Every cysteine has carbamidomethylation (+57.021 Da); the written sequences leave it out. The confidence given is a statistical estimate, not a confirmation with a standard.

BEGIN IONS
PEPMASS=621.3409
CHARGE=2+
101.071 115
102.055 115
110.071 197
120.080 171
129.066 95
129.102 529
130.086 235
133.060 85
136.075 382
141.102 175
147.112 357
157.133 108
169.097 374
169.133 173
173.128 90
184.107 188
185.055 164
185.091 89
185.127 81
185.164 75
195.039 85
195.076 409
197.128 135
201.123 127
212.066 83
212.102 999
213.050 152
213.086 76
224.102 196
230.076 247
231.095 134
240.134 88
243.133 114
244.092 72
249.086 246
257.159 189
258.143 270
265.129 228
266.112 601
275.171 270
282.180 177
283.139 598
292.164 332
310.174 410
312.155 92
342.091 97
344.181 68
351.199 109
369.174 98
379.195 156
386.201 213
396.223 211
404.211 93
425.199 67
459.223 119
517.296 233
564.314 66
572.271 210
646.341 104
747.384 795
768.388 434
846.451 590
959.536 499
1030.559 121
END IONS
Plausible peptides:
1) NPALVTELEQK	99%
Precursor error: +0.7 ppm
Bond coverage: 10 of 10
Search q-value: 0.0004
Order not fixed by the main ion series: none
Interpreted peaks: imm Q 101.071, imm E 102.055, y1-H2O 129.102, y1-NH3 130.086, internal-PA-CO 141.102, y1 147.112, internal-AL-CO 157.133, internal-PA 169.097, internal-VT-CO 173.128, a2 184.107, internal-AL 185.127, b2-NH3 195.076, internal-VT 201.123, b2 212.102, internal-TE-H2O 213.086, internal-TE 231.095, internal-EL 243.133, y2-H2O 257.159, y2-NH3 258.143, b3-H2O 265.129, b3-NH3 266.112, y2 275.171, internal-PAL 282.180, b3 283.139, internal-TEL 344.181, b4-NH3 379.195, y3-H2O 386.201, b4 396.223, y3 404.211, y4 517.296, y10++ 564.314, y5 646.341, y6 747.384, y7 846.451, y8 959.536

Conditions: Enzymatic digestion was performed using trypsin. MS used: Q Exactive. The peak lists were processed by MaxQuant, which moves fragments of known charge to their 1+ m/z.